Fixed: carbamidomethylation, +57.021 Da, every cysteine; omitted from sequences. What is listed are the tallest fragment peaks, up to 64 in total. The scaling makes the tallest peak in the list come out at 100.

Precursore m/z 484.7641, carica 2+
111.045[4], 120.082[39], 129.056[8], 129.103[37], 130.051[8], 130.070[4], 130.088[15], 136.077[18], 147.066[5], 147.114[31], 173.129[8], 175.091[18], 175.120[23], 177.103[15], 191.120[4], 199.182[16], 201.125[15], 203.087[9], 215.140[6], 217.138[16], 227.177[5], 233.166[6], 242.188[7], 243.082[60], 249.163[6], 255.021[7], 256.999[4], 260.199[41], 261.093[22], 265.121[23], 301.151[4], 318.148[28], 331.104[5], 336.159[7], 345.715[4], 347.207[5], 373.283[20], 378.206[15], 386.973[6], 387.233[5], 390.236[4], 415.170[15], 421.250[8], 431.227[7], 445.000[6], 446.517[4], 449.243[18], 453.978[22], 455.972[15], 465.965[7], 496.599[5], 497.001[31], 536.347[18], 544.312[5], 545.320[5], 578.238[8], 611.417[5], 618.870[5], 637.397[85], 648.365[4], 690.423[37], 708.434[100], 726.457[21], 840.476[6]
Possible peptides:
* (ac)-SMATYILK [confident, 99%]
PTMs: acetylation on the N-terminus
Formula: C44H73N9O13S
Precursor error: +9.1 ppm
Species: Homo sapiens
Residues whose order the peaks leave open: none
Ions assigned:
111.045[4] "?", 120.082[39] "?", 129.056[8] "?", 129.103[37] "y1-H2O", 130.051[8] "b1", 130.070[4] "?", 130.088[15] "y1-NH3", 136.077[18] "Imm-Y", 147.066[5] "?", 147.114[31] "y1", 173.129[8] "?", 175.091[18] "internal MA-CO", 175.120[23] "?", 177.103[15] "?", 191.120[4] "?", 199.182[16] "internal IL-CO", 201.125[15] "?", 203.087[9] "internal MA", 215.140[6] "?", 217.138[16] "?", 227.177[5] "internal IL", 233.166[6] "?", 242.188[7] "y2-H2O", 243.082[60] "b2-H2O", 249.163[6] "?", 255.021[7] "?", 256.999[4] "?", 260.199[41] "y2", 261.093[22] "b2", 265.121[23] "internal TY", 301.151[4] "?", 318.148[28] "internal ATY-H2O", 331.104[5] "?", 336.159[7] "internal ATY", 345.715[4] "y6-H2O++", 347.207[5] "?", 373.283[20] "y3", 378.206[15] "internal TYI", 386.973[6] "?", 387.233[5] "?", 390.236[4] "?", 415.170[15] "b4-H2O", 421.250[8] "?", 431.227[7] "?", 445.000[6] "?", 446.517[4] "?", 449.243[18] "internal ATYI", 453.978[22] "?", 455.972[15] "?", 465.965[7] "?", 496.599[5] "?", 497.001[31] "?", 536.347[18] "y4", 544.312[5] "?", 545.320[5] "?", 578.238[8] "b5-H2O", 611.417[5] "?", 618.870[5] "?", 637.397[85] "y5", 648.365[4] "?", 690.423[37] "y6-H2O", 708.434[100] "y6", 726.457[21] "?", 840.476[6] "?"

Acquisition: Source species: Homo sapiens. Digestion protease: trypsin. How were the ions fragmented? By HCD.